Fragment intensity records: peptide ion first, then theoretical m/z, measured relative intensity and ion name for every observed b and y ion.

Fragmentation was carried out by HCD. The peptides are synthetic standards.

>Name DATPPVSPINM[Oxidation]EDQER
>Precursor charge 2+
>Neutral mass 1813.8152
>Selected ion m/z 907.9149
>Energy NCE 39
mass/charge, I(rel), Annotation
175.119, 39, y1+
187.071, 26, b2+
288.119, 8, b3+
304.162, 8, y2+
385.172, 1, b4+
432.220, 100, y3+
482.225, 1, b5+
547.247, 27, y4+
574.256, 15, y9++
581.293, 2, b6+
617.772, 8, y10++
668.325, 2, b7+
676.290, 20, y5+
715.833, 5, y12++
764.359, 17, y13++
823.325, 7, y6+
937.368, 16, y7+
1050.452, 5, y8+
1147.505, 29, y9+
1234.537, 20, y10+
1333.605, 5, y11+
1430.658, 9, y12+

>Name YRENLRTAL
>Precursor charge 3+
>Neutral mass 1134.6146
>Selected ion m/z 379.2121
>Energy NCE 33
mass/charge, I(rel), Annotation
132.102, 63, y1+
203.139, 5, y2+
320.172, 15, b2+
416.725, 100, b6++
449.214, 13, b3+
460.288, 38, y4+
467.249, 68, b7++
486.783, 12, y8++
502.767, 22, b8++
563.257, 36, b4+
573.372, 13, y5+
676.341, 13, b5+
933.490, 5, b7+

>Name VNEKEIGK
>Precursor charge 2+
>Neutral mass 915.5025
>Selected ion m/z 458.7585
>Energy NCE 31
mass/charge, I(rel), Annotation
147.113, 15, y1+
204.134, 36, y2+
214.119, 50, b2+
317.218, 31, y3+
409.224, 100, y7++
446.261, 16, y4+
574.356, 32, y5+
600.299, 13, b5+
703.398, 62, y6+
713.383, 9, b6+
817.441, 89, y7+

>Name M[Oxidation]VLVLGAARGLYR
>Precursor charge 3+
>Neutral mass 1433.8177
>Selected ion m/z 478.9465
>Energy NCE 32
mass/charge, I(rel), Annotation
175.119, 6, y1+
247.111, 10, b2+
360.195, 8, b3+
368.217, 1, y6++
403.735, 1, y7++
432.246, 16, y8++
451.266, 2, y3+
459.264, 1, b4+
488.788, 31, y9++
508.288, 3, y4+
538.322, 46, y10++
594.864, 100, y11++
644.398, 14, y12++

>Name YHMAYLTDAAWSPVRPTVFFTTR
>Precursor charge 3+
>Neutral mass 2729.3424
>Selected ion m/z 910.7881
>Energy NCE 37
mass/charge, I(rel), Annotation
175.119, 24, y1+
301.130, 100, b2+
432.170, 32, b3+
503.207, 9, b4+
868.468, 46, y15++
925.981, 7, y16++
968.520, 17, y8+
976.505, 18, y17++
1033.047, 17, y18++
1114.579, 20, y19++
1150.097, 30, y20++
1215.617, 25, y21++

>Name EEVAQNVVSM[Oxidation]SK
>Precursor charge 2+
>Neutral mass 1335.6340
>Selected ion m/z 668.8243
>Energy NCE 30
mass/charge, I(rel), Annotation
147.113, 17, y1+
234.145, 19, y2+
259.092, 100, b2+
358.161, 34, b3+
381.180, 12, y3+
429.198, 13, b4+
454.729, 7, y8++
468.212, 74, y4+
490.247, 7, y9++
567.281, 75, y5+
666.349, 40, y6+
780.392, 66, y7+
908.451, 43, y8+
979.488, 72, y9+
1078.556, 22, y10+

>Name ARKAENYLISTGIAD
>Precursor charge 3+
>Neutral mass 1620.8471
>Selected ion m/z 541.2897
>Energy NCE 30
mass/charge, I(rel), Annotation
134.045, 58, y1+
205.082, 100, y2+
228.146, 2, b2+
318.166, 2, y3+
356.240, 1, b3+
375.187, 1, y4+
417.217, 3, b7++
473.759, 30, b8++
530.301, 26, b9++
573.817, 11, b10++
624.341, 3, b11++
652.852, 67, b12++
670.363, 2, b6+
709.394, 12, b13++
744.912, 2, b14++
833.426, 4, b7+
946.510, 8, b8+
1059.595, 7, b9+
1146.627, 1, b10+
1304.696, 14, b12+